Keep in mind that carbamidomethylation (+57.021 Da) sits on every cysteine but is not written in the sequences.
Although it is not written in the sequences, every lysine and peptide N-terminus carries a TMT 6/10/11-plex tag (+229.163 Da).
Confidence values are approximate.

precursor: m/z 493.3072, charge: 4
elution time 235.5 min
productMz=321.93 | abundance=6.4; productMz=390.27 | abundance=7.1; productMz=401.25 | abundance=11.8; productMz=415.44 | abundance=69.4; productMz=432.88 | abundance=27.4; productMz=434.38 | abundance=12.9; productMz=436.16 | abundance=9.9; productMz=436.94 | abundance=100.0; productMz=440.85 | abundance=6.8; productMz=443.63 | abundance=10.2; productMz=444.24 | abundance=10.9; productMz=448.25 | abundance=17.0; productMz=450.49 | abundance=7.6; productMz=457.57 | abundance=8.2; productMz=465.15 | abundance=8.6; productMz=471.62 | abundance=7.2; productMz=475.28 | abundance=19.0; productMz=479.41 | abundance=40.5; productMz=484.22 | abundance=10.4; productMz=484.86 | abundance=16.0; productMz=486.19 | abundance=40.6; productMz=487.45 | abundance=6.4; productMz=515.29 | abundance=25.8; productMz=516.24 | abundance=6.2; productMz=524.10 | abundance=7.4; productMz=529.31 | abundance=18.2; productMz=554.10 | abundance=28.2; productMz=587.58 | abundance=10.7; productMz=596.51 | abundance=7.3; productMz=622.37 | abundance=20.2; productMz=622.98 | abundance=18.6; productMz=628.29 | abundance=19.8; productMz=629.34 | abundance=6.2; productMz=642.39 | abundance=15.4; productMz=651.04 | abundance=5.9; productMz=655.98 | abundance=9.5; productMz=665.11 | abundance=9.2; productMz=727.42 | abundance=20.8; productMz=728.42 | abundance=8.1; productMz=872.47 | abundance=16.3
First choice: VADLVHILTHLQLLR [confident]
Calculated mass: 1969.2040 Da
Matched intensity: 52%
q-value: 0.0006
From protein: Interleukin-1 receptor-associated kinase 1 (Irak1, A0A0G2JYX9)
Location: 80-94
Observed mass: 1969.200 Da
Residues whose order the peaks leave open: V1-D3, L13-R15
What each peak is: 321.93: y5++, 390.27: y6++, 401.25: y3, 415.44: y10+++, 432.88: b6++, 440.85: y7++, 486.19: y12+++, 515.29: b3, 516.24: b3 13C, 529.31: y4, 554.10: y9++, 587.58: b9-H2O++, 596.51: b9++, 622.37: y10++, 628.29: b4, 629.34: b4 13C, 642.39: y5, 655.98: b10-H2O++, 665.11: b10++, 727.42: b5

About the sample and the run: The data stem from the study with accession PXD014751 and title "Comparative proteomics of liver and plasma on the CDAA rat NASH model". Species sampled: Rattus norvegicus. The sample: strain: Han Wistar (RjHan:WI); time: 12 weeks on diet; diet: CDAA and CSAA animals mixed in one TMT plex. enzyme=trypsin. Which instrument and fragmentation? Orbitrap Fusion Lumos and CID. Fragment tolerance: 0.5 m/z.